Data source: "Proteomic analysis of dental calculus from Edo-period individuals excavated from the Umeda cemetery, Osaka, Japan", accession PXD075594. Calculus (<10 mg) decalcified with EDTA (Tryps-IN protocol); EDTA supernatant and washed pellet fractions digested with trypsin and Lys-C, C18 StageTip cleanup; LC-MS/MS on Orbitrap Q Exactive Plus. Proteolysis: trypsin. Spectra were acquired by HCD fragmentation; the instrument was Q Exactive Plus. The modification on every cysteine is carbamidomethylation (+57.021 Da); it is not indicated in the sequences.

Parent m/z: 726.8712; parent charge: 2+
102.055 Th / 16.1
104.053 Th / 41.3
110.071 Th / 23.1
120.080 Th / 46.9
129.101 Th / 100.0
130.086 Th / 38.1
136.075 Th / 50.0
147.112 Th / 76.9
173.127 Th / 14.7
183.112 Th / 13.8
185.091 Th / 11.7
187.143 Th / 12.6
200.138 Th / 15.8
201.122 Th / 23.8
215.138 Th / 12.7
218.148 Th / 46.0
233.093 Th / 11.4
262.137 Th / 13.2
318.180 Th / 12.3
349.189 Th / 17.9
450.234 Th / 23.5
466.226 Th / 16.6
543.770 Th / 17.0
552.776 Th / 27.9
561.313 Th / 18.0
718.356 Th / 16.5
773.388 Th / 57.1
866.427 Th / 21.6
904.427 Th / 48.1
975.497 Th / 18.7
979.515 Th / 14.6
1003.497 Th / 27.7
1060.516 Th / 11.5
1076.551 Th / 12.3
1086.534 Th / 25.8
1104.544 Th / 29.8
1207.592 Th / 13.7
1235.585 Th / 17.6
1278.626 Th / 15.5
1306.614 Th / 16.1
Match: RFGVTPDMVTMAK - 0.99
Calculated mass: 1451.7265 Da; Precursor error: +0.9 ppm; Cleavages seen: 7 of 12; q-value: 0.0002; Order not shown by the fragments: R1-T5, P6-D7
Identified fragments:
ion	m/z
immonium M	104.053
immonium F	120.080
y(1)-H2O	129.101
y(1)-NH3	130.086
y(1)	147.112
y(2)-H2O	200.138
y(2)-NH3	201.122
y(2)	218.148
TM internal	233.093
y(3)	349.189
y(4)	450.234
b(10)-H2O++	543.770
b(10)++	552.776
b(5)	561.313
p-NH3++	718.356
b(7)	773.388
b(8)	904.427
a(9)	975.497
b(9)	1003.497
a(10)	1076.551
b(10)-H2O	1086.534
b(10)	1104.544
a(11)	1207.592
b(11)	1235.585
a(12)	1278.626
b(12)	1306.614